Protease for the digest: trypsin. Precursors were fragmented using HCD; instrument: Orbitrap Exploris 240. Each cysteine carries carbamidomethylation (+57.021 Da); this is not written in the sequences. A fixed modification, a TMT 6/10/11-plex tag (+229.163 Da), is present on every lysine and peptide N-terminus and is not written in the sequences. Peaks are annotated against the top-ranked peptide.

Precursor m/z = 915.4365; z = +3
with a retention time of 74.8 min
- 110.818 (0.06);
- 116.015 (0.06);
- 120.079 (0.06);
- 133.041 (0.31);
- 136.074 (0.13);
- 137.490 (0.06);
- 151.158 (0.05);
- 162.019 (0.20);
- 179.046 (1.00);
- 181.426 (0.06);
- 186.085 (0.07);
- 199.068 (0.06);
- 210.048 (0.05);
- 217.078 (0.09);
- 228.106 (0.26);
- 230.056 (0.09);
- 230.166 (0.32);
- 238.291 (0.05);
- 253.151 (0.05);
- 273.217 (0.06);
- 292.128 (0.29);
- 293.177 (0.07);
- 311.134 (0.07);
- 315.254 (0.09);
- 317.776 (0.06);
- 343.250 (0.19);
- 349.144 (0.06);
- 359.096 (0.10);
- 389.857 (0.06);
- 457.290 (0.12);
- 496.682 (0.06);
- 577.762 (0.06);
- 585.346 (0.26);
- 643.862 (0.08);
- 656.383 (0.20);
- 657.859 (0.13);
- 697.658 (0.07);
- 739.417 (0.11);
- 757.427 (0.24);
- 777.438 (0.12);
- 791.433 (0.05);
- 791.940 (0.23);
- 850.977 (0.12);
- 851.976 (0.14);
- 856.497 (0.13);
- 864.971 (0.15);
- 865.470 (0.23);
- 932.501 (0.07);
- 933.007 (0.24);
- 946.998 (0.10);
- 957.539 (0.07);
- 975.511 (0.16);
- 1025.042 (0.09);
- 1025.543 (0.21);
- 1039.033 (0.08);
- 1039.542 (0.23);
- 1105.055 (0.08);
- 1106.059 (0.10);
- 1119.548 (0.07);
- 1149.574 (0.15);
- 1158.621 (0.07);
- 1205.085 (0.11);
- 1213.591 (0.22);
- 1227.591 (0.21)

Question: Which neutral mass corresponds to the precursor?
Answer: (m/z − 1.00728) × 3 = 2743.288 Da.

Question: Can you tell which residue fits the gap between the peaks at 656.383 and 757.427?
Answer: Subtraction gives 101.044, which matches the residue mass of threonine (T) (101.048).

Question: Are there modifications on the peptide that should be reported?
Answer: Negative.

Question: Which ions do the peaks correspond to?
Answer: y1+ +C at 179.046, y2+ +I at 292.128, b1+ +L at 343.250, b2+ +N at 457.290, b3+ +Q at 585.346, b4+ +A at 656.383, b5+ +T at 757.427, b6+ +V at 856.497, b7+ +T at 957.539, b9+ +SN at 1158.621, b10++ +R at 657.859, b13++ +PGL at 791.433, b14++ +F at 864.971, b17++ +YGQ at 1039.033, b5-H2O+ at 739.417, a1+ at 315.254, internal YGQ at 349.144, immonium F at 120.079, immonium C(cam) at 133.041, immonium Y at 136.074, whole tag at 230.166, b14++ isotope at 865.470

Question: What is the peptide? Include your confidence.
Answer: LNQATVTSNRPGLFYGQCSEIC
Reliability: 99%

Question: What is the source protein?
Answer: Cytochrome c oxidase subunit 2 (Mtco2, P00405), residues 179 to 200; the same sequence is also encoded elsewhere (other genes: 1).

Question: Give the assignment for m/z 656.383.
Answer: You are looking at b4+ at m/z 656.383, which corresponds to the first 4 residues (LNQA), charge 1+.

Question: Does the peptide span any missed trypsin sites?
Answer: No site was missed.

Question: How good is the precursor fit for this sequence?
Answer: Against the calculated m/z of 915.4493, the error is -14.0 ppm.